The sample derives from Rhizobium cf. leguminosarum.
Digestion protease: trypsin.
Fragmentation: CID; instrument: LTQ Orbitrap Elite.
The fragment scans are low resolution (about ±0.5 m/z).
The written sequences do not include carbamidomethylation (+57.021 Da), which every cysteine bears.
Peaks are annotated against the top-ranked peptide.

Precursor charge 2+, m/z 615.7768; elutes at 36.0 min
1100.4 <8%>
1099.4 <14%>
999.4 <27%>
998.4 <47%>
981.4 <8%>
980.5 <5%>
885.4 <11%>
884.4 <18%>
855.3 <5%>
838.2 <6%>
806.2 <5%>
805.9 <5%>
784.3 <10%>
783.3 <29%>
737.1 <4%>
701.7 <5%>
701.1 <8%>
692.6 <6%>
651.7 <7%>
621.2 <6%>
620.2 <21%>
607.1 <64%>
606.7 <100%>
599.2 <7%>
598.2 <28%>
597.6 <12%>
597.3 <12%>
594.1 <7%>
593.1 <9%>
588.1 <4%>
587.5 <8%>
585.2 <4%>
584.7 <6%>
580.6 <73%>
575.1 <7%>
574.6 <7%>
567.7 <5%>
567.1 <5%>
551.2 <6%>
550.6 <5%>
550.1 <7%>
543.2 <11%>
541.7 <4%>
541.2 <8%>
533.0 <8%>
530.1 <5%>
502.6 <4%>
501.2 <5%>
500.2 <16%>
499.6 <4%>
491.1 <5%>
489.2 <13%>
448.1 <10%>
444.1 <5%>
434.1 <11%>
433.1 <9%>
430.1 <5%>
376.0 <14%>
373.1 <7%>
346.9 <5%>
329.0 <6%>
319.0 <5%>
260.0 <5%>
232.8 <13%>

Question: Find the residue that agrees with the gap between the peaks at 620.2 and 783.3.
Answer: They sit 163.1 apart, and that matches tyrosine (Y) (residue mass 163.1).

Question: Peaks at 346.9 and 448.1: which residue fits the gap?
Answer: The interval measures 101.2 and matches threonine (T), residue mass 101.0.

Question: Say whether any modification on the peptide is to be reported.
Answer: Negative.

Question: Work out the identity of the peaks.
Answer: 376.0 y4, 489.2 y5 +L, 620.2 y6 +M, 783.3 y7 +Y, 884.4 y8 +T, 998.4 y9 +N, 500.2 y9++, 1099.4 y10 +T, 346.9 b3 +MTN, 448.1 b4 +T, 855.3 b7 +YML, 981.4 y9-NH3, 541.2 y10-H2O++, 329.0 b3-H2O, 430.1 b4-H2O, 593.1 b5-H2O, 838.2 b7-NH3, 606.7 precursor-H2O++, 621.2 y6 iso1, 784.3 y7 iso1, 885.4 y8 iso1, 999.4 y9 iso1, 1100.4 y10 iso1

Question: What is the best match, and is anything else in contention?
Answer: MTNTYMLGGDK (confident, 99%)

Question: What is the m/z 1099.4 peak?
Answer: At m/z 1099.4: y10, corresponding to the last 10 residues (TNTYMLGGDK), charge 1+.

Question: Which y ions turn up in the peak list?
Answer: y4, y5, y6, y7, y8, y9 and y10.

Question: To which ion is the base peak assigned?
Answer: The peak at m/z 606.7 comes from precursor-H2O++, that is, the whole peptide after loss of water.

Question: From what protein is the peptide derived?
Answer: Metalloprotease TldD (tldD, A0A179BLJ6, Rhizobium leguminosarum), residues 352 to 362; the same sequence is also encoded elsewhere (other genes: 7).